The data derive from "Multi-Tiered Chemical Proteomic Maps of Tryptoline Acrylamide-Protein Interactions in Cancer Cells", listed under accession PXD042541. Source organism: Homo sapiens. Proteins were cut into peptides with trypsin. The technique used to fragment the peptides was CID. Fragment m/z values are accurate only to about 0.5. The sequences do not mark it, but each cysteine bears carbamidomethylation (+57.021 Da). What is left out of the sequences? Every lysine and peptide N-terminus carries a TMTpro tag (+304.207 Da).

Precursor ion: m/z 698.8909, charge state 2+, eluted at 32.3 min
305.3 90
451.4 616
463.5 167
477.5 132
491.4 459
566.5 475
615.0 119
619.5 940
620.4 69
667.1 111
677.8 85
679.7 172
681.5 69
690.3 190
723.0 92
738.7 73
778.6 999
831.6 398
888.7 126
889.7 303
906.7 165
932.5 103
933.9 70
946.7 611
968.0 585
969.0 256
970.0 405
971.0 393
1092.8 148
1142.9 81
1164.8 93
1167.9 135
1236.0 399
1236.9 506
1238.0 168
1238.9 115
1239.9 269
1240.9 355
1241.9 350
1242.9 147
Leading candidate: WGDDAPK
Match probability: 0.65
Fragment ions:
778.6  b4
619.5  y3
451.4  y1
946.7  b6
491.4  b1
831.6  b5-H2O or y5-H2O
690.3  parent-H2O++
463.5  a1
906.7  y6
888.7  y6-H2O
620.4  y3 isotope